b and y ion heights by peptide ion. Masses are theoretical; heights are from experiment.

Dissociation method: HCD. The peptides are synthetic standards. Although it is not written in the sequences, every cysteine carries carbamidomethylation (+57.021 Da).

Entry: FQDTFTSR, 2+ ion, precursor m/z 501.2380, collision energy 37
pk 175.119 100 "y(1)"
pk 262.151 8 "y(2)"
pk 276.134 11 "b(2)"
pk 363.199 18 "y(3)"
pk 391.161 3 "b(3)"
pk 510.267 17 "y(4)"
pk 611.315 50 "y(5)"
pk 726.342 88 "y(6)"
pk 854.400 14 "y(7)"

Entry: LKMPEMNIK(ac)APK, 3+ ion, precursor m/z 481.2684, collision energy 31
pk 147.113 27 "y(1)"
pk 242.186 22 "b(2)"
pk 243.158 3 "y(4)++"
pk 244.166 85 "y(2)"
pk 299.700 7 "y(5)++"
pk 300.165 7 "b(5)++"
pk 315.203 47 "y(3)"
pk 356.721 2 "y(6)++"
pk 373.227 20 "b(3)"
pk 485.308 100 "y(4)"
pk 535.289 24 "y(9)++"
pk 598.392 33 "y(5)"
pk 599.322 25 "b(5)"
pk 600.809 10 "y(10)++"
pk 664.857 10 "y(11)++"
pk 712.435 48 "y(6)"
pk 730.363 9 "b(6)"
pk 843.476 17 "y(7)"
pk 844.406 15 "b(7)"
pk 957.490 10 "b(8)"
pk 972.518 7 "y(8)"
pk 1069.571 14 "y(9)"

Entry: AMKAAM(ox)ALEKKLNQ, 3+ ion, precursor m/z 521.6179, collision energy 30
pk 147.076 28 "y(1)"
pk 203.085 12 "b(2)"
pk 261.119 9 "y(2)"
pk 310.648 9 "b(6)++"
pk 315.700 2 "y(5)++"
pk 331.180 2 "b(3)"
pk 346.167 7 "b(7)++"
pk 374.203 2 "y(3)"
pk 380.222 2 "y(6)++"
pk 402.217 7 "b(4)"
pk 402.709 1 "b(8)++"
pk 436.764 4 "y(7)++"
pk 472.282 2 "y(8)++"
pk 473.254 4 "b(5)"
pk 502.298 6 "y(4)"
pk 545.800 6 "y(9)++"
pk 581.318 17 "y(10)++"
pk 616.837 72 "y(11)++"
pk 620.289 5 "b(6)"
pk 630.393 11 "y(5)"
pk 651.867 7 "b(12)++"
pk 680.884 100 "y(12)++"
pk 691.327 15 "b(7)"
pk 708.889 11 "b(13)++"
pk 746.405 9 "y(13)++"
pk 759.436 18 "y(6)"
pk 804.411 2 "b(8)"
pk 872.520 5 "y(7)"
pk 933.453 1 "b(9)"
pk 943.557 4 "y(8)"

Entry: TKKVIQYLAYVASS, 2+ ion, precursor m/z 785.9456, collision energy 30
pk 106.050 11 "y(1)"
pk 193.082 98 "y(2)"
pk 230.150 30 "b(2)"
pk 264.119 18 "y(3)"
pk 358.245 12 "b(3)"
pk 363.187 15 "y(4)"
pk 457.313 27 "b(4)"
pk 487.805 9 "b(8)++"
pk 523.324 73 "b(9)++"
pk 570.397 30 "b(5)"
pk 604.856 100 "b(10)++"
pk 654.390 58 "b(11)++"
pk 689.908 37 "b(12)++"
pk 698.456 33 "b(6)"
pk 733.424 12 "b(13)++"
pk 861.519 32 "b(7)"
pk 974.603 39 "b(8)"
pk 1045.641 66 "b(9)"
pk 1208.704 68 "b(10)"
pk 1307.772 29 "b(11)"
pk 1378.809 15 "b(12)"